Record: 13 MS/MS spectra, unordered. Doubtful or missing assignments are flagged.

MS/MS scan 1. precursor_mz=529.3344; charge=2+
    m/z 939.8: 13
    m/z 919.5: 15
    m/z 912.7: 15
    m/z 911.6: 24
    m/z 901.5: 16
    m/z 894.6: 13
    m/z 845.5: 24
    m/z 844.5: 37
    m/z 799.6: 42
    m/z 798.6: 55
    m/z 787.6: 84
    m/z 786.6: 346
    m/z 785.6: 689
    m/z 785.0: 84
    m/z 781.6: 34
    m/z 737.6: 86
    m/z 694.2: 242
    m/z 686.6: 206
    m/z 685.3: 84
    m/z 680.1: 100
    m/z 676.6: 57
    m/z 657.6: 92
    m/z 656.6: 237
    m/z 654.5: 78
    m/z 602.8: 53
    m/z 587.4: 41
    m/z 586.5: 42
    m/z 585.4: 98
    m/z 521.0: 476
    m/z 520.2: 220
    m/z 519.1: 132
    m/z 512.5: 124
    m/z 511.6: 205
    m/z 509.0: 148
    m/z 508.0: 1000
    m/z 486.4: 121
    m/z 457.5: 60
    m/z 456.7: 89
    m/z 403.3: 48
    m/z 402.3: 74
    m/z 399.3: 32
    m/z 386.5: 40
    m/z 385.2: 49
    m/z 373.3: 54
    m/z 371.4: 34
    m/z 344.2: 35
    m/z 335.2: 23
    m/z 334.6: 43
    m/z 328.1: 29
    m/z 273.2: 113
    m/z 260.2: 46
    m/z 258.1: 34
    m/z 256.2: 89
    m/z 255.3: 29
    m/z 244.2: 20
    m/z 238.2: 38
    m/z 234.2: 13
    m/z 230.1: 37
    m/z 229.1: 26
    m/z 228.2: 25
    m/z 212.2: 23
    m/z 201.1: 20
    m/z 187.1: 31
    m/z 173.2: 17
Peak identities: 260.2: y2 +LK | 373.3: y3 +L | 486.4: y4 +L | 585.4: y5 +V | 656.6: y6 +A | 785.6: y7 +E | 273.2: b2 +[Carbamyl]-TK | 402.3: b3 +E | 685.3: b6 +AVL | 798.6: b7 +L | 911.6: b8 +L | 255.3: b2-H2O | 256.2: b2-NH3 | 385.2: b3-NH3 | 781.6: b7-NH3 | 894.6: b8-NH3 | 520.2: p-H2O^2+ | 586.5: y5 M+1 | 657.6: y6 M+1 | 786.6: y7 M+1 | 912.7: b8 M+1
Best match: [Carbamyl]-TKEAVLLLK
Reliability: probable, 85%
Other candidates: another sequence or form [unlikely, 15%]
Error: -0.0 ppm; Protein match: Large ribosomal subunit protein uL4 (RPL4, P36578); Protein positions: 164-172

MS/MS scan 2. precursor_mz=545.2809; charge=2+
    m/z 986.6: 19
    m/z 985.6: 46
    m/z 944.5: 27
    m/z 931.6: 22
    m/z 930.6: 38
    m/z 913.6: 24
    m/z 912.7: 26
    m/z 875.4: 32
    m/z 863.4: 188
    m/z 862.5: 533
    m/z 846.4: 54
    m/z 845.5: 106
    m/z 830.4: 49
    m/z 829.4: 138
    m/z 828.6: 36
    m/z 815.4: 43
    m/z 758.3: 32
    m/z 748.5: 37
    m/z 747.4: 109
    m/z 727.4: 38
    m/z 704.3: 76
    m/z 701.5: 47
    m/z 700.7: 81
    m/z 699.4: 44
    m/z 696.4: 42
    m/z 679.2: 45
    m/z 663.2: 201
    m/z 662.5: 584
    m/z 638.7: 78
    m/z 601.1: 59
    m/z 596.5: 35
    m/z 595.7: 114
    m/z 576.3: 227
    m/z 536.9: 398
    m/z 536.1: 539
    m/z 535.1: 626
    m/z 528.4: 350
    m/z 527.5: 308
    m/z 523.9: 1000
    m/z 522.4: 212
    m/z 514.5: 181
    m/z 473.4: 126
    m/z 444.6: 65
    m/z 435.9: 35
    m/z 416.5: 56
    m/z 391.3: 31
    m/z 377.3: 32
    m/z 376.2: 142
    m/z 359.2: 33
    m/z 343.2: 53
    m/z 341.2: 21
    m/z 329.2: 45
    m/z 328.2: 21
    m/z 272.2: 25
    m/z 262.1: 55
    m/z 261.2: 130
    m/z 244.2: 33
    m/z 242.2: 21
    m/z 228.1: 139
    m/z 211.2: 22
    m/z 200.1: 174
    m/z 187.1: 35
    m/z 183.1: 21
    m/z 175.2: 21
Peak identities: 261.2: y2 +NK | 376.2: y3 +D | 576.3: y5 +SI | 747.4: y6 +K[Carbamyl] | 862.5: y7 +D | 228.1: b2 +NL | 343.2: b3 +D | 514.5: b4 +K[Carbamyl] | 829.4: b7 +SID | 244.2: y2-NH3 | 359.2: y3-NH3 | 845.5: y7-NH3 | 211.2: b2-NH3 | 696.4: b6-H2O | 200.1: a2 | 377.3: y3 M+1 | 748.5: y6 M+1 | 830.4: b7 M+1 | 846.4: y7-NH3 M+1 | 863.4: y7 M+1
Best match: NLDK[Carbamyl]SIDNK
Reliability: probable, 90%
Error: +1.0 ppm

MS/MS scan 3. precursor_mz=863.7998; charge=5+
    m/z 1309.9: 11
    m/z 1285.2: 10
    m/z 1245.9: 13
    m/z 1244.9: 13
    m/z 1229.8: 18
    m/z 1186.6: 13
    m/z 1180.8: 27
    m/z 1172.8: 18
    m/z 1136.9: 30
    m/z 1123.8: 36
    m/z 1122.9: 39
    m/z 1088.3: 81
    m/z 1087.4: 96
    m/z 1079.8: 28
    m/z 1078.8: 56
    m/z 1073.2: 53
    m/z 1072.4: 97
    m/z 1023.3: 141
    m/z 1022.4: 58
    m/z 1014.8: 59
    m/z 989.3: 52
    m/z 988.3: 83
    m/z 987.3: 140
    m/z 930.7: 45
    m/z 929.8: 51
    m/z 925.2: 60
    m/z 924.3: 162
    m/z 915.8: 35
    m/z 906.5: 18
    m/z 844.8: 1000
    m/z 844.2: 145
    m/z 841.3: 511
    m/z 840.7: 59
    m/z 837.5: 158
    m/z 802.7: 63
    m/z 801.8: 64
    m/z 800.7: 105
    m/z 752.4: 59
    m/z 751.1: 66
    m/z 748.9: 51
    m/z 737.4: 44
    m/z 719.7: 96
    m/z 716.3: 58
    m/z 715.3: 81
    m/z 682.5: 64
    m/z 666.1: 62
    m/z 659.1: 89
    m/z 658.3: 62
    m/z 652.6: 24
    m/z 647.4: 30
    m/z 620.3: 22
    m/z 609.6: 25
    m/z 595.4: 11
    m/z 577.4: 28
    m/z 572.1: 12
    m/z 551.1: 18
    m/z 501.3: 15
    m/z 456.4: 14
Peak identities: 647.4: y6 | 666.1: b13^2+ | 715.3: b14^2+ +V | 751.1: b15^2+ +A | 800.7: b16^2+ +V | 987.3: b19^2+ +EED | 1022.4: b20^2+ +A | 1180.8: y21-H3PO4^2+ | 924.3: y16^2+ or a10 | 1072.4: y18^2+ or b29^3+ | 1087.4: b21^2+ or y19-H3PO4^2+ | 844.2: p-H3PO4^5+
Best match: C[Carbamidomethyl]GSGPVHISGQHLVAVEEDAES[Phospho]EDEEEEDVKLLSISGKR
Reliability: likely, 70%
Other candidates: another sequence or form [unlikely, 30%]

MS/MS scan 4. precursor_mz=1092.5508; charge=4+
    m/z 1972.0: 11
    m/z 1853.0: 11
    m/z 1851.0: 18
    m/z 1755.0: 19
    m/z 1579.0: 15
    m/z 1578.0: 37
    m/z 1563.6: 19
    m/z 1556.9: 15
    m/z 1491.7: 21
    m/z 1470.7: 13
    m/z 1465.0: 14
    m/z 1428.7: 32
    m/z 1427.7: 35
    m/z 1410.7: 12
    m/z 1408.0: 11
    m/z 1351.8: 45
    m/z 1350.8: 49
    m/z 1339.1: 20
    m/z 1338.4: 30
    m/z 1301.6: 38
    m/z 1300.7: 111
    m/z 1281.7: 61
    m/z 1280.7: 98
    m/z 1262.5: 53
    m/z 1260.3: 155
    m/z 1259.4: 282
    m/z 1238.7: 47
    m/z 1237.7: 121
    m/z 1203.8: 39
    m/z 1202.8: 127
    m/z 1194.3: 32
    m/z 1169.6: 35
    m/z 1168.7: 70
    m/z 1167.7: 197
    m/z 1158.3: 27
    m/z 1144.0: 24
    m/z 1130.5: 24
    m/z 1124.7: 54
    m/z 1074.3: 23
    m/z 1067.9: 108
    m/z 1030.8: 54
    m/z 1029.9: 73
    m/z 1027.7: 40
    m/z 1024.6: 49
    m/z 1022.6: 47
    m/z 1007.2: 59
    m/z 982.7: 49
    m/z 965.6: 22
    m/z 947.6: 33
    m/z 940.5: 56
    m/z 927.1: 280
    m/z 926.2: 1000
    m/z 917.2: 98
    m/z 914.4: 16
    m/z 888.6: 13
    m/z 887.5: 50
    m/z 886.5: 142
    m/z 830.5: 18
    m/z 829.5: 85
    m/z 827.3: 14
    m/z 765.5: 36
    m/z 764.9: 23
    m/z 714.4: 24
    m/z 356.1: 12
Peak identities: 829.5: y7 | 886.5: y8 +G | 1427.7: y13 | 764.9: y14^2+ +T | 1851.0: y17 +PPQ | 926.2: y17^2+ | 1029.9: y29^3+ | 1067.9: y30^3+ +L | 1300.7: y36^3+ | 940.5: b8 | 1167.7: b10 +NI | 1280.7: b11 +L | 1578.0: b14 +PIS | 1202.8: b22^2+ | 1259.4: b23^2+ +L | 917.2: y17-H2O^2+ | 1158.3: b21-H2O^2+ | 830.5: y7 M+1 | 887.5: y8 M+1 | 1168.7: b10 M+1 | 1281.7: b11 M+1 | 1428.7: y13 M+1 | 1579.0: b14 M+1
Best match: C[Pyro-carbamidomethyl]LVIDDQLNILPISSHVATMEALPPQTPDESLGPSDLELR
Reliability: unlikely, 35%
Other candidates: another sequence or form [likely, 65%]

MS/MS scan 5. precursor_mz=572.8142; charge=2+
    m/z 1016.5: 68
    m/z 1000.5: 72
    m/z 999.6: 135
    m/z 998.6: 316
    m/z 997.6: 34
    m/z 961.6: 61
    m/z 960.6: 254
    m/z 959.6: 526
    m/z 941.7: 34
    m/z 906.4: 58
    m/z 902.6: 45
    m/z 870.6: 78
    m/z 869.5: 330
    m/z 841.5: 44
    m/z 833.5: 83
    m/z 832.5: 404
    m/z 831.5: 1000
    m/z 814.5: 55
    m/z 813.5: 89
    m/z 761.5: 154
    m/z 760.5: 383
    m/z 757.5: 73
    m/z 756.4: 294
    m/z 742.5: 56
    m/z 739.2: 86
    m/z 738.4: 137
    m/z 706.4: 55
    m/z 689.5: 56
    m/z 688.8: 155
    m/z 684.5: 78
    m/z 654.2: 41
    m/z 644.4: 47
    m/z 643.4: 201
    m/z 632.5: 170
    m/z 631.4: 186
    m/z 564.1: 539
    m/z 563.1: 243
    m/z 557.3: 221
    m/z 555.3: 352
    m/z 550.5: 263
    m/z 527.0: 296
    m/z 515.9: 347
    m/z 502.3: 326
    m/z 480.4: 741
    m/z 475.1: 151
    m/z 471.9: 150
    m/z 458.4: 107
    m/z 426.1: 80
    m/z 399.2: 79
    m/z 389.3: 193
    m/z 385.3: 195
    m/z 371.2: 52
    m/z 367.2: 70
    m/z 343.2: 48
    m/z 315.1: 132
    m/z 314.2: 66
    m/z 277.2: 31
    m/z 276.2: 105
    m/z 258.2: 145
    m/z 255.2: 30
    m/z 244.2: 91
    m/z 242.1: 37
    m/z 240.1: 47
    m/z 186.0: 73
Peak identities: 276.2: y2 +EK | 389.3: y3 +L | 502.3: y4 +I | 631.4: y5 +E | 760.5: y6 +E | 831.5: y7 +A | 959.6: y8 +K | 480.4: y8^2+ | 515.9: y9^2+ +A | 314.2: b3 +[Carbamidomethyl]-GAK | 385.3: b4 +A | 643.4: b6 +EE | 756.4: b7 +I | 869.5: b8 +L | 998.6: b9 +E | 258.2: y2-H2O | 742.5: y6-H2O | 813.5: y7-H2O | 941.7: y8-H2O | 367.2: b4-H2O | 738.4: b7-H2O | 841.5: a8 | 564.1: p-H2O^2+ | 644.4: b6 M+1 | 757.5: b7 M+1 | 761.5: y6 M+1 | 832.5: y7 M+1 | 870.6: b8 M+1 | 960.6: y8 M+1 | 999.6: b9 M+1
Best match: [Carbamidomethyl]-GAKAEEILEK
Reliability: probable, 85%
Other candidates: another sequence or form [unlikely, 15%]
Error: +0.3 ppm; Protein match: Large ribosomal subunit protein uL5 (RPL11, P62913); Protein positions: 76-85

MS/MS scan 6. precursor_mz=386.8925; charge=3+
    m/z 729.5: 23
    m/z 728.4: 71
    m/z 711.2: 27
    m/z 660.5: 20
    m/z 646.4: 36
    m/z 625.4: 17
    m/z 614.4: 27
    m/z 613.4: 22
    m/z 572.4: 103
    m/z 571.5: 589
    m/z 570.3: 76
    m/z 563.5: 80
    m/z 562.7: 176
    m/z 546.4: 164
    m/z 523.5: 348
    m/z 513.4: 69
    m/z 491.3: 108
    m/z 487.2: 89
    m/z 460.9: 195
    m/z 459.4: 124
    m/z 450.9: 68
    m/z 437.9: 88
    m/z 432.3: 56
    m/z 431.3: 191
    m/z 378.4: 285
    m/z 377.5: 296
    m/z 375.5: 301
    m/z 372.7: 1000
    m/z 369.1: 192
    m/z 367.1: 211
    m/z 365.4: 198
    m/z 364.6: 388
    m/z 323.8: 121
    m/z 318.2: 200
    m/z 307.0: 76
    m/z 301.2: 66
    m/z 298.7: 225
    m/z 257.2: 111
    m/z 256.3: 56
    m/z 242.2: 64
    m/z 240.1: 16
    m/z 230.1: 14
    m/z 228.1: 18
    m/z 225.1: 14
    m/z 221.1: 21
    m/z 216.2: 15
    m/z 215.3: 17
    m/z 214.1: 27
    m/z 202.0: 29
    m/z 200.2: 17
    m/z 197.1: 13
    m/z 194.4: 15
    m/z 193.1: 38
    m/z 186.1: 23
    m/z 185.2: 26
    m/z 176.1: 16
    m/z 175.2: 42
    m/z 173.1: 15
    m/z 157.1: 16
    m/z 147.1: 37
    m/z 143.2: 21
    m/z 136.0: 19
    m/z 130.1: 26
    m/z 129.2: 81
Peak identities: 147.1: y1 +K | 318.2: y2 +K[Carbamyl] | 431.3: y3 +I | 546.4: y4 +D | 459.4: y7^2+ +AWN | 523.5: y8^2+ +K | 242.2: b2 +LK | 613.4: b5 +AWN | 728.4: b6 +D | 364.6: b6^2+ | 129.2: y1-H2O | 432.3: y3 M+1 | 729.5: b6 M+1
Best match: LKAWNDIK[Carbamyl]K
Reliability: probable, 90%
Error: -0.0 ppm

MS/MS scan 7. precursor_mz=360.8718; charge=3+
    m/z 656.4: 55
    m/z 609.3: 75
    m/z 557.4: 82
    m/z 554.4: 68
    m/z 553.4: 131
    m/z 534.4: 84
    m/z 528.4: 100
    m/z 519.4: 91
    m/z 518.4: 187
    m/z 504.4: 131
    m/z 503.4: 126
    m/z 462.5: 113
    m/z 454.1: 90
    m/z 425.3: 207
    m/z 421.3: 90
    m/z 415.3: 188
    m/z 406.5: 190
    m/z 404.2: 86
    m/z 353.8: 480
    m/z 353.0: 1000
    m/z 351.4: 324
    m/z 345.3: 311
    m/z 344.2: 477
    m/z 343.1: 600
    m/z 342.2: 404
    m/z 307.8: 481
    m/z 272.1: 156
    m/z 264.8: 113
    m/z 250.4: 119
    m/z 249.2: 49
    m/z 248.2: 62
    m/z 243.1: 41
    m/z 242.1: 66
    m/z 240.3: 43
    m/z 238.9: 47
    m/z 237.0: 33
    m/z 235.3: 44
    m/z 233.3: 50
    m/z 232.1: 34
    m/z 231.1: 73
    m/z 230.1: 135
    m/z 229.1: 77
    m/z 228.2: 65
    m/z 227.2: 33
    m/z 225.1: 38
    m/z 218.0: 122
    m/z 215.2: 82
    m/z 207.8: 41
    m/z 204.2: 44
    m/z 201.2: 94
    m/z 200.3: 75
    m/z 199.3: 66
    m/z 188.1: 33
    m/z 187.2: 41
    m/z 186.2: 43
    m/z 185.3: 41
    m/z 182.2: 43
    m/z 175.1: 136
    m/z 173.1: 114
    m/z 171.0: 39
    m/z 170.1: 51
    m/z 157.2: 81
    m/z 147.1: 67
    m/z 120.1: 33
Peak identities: none made
Best match: no confident match

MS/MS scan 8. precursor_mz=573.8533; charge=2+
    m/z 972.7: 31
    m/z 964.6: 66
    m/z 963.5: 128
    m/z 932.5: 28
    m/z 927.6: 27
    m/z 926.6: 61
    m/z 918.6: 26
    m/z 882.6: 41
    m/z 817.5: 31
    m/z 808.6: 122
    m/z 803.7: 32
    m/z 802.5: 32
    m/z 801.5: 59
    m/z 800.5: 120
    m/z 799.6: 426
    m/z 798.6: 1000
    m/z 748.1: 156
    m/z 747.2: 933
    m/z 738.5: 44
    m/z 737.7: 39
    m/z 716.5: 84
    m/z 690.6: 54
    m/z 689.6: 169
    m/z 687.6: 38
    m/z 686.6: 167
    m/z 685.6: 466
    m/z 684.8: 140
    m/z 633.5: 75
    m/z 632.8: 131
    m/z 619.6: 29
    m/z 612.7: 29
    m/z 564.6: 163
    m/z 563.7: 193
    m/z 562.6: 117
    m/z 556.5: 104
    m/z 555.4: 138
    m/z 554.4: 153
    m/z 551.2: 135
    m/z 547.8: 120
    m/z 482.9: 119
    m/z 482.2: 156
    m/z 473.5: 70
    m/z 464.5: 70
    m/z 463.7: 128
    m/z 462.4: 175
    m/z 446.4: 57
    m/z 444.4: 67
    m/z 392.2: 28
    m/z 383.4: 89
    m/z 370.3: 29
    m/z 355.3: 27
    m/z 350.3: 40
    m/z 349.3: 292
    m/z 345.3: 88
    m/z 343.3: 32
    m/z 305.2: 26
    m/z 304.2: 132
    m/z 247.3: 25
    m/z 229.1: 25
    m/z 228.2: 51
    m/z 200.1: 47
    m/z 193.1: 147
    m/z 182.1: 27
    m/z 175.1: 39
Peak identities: 175.1: y1 +R | 345.3: y3 +AV | 685.6: y7 | 343.3: y7^2+ | 798.6: y8 +L | 349.3: b2 +[Carbamidomethyl]-YK | 462.4: b3 +L | 689.6: b6 +LGG | 972.7: b9 +LAV | 444.4: b3-H2O | 193.1: a1 | 350.3: b2 M+1 | 686.6: y7 M+1 | 690.6: b6 M+1 | 799.6: y8 M+1
Best match: [Carbamidomethyl]-YKLLGGLAVR
Reliability: probable, 85%
Other candidates: another sequence or form [unlikely, 15%]
Error: -0.0 ppm

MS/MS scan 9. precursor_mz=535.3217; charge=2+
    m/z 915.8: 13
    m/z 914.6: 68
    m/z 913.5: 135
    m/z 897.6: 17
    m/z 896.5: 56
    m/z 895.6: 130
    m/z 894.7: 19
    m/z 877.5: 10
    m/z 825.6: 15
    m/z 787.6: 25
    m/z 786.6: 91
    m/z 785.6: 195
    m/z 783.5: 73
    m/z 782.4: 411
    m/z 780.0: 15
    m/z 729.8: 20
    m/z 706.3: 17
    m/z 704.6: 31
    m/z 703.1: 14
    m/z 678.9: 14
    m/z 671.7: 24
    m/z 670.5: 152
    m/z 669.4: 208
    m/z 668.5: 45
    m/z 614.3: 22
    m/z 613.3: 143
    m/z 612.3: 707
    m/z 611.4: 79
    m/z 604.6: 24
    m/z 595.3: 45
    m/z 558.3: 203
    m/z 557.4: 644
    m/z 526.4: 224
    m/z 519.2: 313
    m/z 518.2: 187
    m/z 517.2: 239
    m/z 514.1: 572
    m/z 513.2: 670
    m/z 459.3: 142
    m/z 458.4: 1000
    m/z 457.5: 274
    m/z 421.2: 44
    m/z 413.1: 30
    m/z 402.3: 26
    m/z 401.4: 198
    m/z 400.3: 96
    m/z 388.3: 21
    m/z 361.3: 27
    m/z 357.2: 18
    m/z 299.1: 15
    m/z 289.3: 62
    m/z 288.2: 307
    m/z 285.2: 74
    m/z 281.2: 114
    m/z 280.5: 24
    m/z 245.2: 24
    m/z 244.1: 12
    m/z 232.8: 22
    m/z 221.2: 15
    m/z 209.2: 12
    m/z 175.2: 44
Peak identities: 175.2: y1 +R | 288.2: y2 +L | 401.4: y3 +I | 458.4: y4 +G | 557.4: y5 +V | 785.6: y7 +DI | 913.5: y8 +Q | 457.5: y8^2+ | 285.2: b2 +[Carbamyl]-IQ | 400.3: b3 +D | 513.2: b4 +I | 612.3: b5 +V | 669.4: b6 +G | 782.4: b7 +I | 595.3: b5-NH3 | 895.6: b8 or y8-H2O | 526.4: p-H2O^2+ | 402.3: y3 M+1 | 459.3: y4 M+1 | 558.3: y5 M+1 | 613.3: b5 M+1 | 783.5: b7 M+1 | 786.6: y7 M+1 | 914.6: y8 M+1
Best match: [Carbamyl]-IQDIVGILR
Reliability: probable, 90%
Error: -0.3 ppm; Protein match: 28S rRNA (cytosine(4447)-C(5))-methyltransferase (NOP2, P46087); Protein positions: 243-251

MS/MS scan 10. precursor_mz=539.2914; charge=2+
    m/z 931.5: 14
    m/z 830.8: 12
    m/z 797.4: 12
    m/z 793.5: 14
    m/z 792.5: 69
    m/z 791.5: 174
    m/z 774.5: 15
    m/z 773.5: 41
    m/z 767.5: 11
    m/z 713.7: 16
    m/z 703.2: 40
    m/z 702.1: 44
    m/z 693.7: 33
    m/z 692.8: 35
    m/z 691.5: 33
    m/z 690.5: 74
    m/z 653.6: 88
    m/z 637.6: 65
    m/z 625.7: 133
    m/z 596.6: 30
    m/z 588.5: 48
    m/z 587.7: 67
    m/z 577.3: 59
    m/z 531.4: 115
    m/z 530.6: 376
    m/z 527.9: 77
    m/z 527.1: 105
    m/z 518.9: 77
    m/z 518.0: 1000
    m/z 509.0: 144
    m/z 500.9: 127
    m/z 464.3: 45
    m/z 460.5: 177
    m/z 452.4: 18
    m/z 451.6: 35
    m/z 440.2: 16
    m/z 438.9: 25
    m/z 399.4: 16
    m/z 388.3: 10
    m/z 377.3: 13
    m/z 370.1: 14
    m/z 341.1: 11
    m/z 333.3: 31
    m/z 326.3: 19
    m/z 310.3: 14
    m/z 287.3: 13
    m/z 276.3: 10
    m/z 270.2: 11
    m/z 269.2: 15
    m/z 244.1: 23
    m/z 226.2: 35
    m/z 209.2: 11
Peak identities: 333.3: y2 +WK | 464.3: y3 +M | 577.3: y4 +I | 690.5: y5 +I | 791.5: y6 +T | 460.5: y7^2+ +K | 773.5: y6-H2O | 530.6: p-H2O^2+ | 691.5: y5 M+1 | 792.5: y6 M+1
Best match: [Carbamyl]-DKTIIMWK
Reliability: likely, 80%
Other candidates: another sequence or form [unlikely, 20%]

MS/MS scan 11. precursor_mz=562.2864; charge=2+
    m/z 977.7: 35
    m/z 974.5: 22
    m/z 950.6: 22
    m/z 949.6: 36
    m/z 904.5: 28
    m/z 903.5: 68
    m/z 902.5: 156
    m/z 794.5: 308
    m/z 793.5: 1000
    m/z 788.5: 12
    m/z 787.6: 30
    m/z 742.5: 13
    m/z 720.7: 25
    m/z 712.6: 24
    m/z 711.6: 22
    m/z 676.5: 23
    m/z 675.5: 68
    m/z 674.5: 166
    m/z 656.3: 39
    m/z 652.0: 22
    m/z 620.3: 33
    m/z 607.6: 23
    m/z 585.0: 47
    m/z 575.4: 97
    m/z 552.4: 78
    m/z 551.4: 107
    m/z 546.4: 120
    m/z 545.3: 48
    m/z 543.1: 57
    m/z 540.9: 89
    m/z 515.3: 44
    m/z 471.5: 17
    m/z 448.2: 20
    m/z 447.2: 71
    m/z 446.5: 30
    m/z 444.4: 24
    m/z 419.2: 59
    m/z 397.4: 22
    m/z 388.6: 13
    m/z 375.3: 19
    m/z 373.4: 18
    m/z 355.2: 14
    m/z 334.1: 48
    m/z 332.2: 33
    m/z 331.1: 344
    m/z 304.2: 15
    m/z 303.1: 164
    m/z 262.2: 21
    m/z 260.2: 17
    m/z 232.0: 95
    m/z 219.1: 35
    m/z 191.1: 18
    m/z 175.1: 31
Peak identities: 260.2: y2 +IK | 793.5: y6 | 397.4: y6^2+ | 175.1: b1 +[Carbamyl]-M | 232.0: b2 +G | 331.1: b3 +V | 977.7: b8 | 515.3: y4-H2O | 303.1: a3 | 794.5: y6 M+1
Best match: [Carbamyl]-MGVPYC[Carbamidomethyl]IIK
Reliability: probable, 85%
Other candidates: another sequence or form [unlikely, 15%]
Error: +1.5 ppm

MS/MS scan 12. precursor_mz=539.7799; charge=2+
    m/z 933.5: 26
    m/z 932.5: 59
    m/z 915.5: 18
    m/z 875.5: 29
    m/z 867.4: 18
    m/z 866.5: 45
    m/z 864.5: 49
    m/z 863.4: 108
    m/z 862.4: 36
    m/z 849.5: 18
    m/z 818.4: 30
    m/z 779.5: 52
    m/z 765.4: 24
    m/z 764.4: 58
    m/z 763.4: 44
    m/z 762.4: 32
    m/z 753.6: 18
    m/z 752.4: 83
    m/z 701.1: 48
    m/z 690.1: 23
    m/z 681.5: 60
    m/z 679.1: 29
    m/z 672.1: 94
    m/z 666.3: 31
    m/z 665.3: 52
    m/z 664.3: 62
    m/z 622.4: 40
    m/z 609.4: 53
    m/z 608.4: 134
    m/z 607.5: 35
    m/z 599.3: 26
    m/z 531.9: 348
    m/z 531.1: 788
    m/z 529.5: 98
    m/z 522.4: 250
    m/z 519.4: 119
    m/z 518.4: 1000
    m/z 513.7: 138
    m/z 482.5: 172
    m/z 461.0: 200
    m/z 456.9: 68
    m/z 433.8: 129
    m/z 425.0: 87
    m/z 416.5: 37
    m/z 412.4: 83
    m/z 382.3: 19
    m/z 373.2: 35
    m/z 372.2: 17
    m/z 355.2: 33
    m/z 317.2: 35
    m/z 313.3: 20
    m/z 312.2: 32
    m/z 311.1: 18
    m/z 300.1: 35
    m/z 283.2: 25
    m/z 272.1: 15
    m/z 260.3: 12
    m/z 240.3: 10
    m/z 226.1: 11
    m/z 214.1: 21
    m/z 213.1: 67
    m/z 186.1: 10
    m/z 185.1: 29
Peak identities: 260.3: y2 +LK | 317.2: y3 +G | 608.4: y5 +QY | 779.5: y6 +K[Carbamyl] | 866.5: y7 +S | 433.8: y7^2+ | 482.5: y8^2+ +P | 213.1: b2 +DP | 599.3: b5 +SK[Carbamyl]Q | 932.5: b8 +YGL | 425.0: y7-H2O^2+ | 185.1: a2 | 531.1: p-H2O^2+ | 609.4: y5 M+1 | 867.4: y7 M+1 | 933.5: b8 M+1
Best match: DPSK[Carbamyl]QYGLK
Reliability: probable, 90%
Error: -0.2 ppm

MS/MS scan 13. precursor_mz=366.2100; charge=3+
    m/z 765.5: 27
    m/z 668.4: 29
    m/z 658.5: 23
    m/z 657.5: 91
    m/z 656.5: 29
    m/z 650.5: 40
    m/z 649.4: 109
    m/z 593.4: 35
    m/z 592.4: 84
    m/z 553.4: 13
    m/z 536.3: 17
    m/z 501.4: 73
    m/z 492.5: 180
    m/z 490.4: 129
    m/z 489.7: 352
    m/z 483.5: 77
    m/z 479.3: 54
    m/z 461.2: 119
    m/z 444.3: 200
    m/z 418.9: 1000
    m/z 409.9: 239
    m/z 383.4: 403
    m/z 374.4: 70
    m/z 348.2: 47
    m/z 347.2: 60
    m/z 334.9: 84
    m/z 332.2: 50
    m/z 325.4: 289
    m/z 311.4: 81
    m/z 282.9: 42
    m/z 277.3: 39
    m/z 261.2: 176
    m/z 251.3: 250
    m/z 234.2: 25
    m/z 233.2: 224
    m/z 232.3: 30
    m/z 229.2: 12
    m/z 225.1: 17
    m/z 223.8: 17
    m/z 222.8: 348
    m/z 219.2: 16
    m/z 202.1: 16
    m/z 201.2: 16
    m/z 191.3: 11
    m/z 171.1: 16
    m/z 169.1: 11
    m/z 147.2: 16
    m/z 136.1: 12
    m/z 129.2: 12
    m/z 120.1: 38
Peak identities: 418.9: y6^2+ | 492.5: y7^2+ +F | 261.2: b2 +IF | 409.9: y6-H2O^2+ | 233.2: a2 | 120.1: F immonium
Best match: IFKNFK[Carbamyl]EK
Reliability: likely, 65%
Other candidates: IFKNFKEK[Carbamyl] [unlikely, 15%]; IFK[Carbamyl]NFKEK [unlikely, 5%]; another sequence or form [unlikely, 15%]

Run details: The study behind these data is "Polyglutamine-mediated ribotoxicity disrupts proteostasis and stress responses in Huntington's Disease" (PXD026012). Species listed for the study: Homo sapiens and Mus musculus. Polysome or detergent-resistant aggregate proteins precipitated with methanol-chloroform, reduced, alkylated and trypsin digested in urea. Peptides were separated by nanoLC on a C18 EASY-Spray column and analysed by data-dependent MS/MS on a Q Exactive Plus or Orbitrap Elite. The digesting enzyme was trypsin. Fragment masses are of low resolution, good to about 0.5 m/z.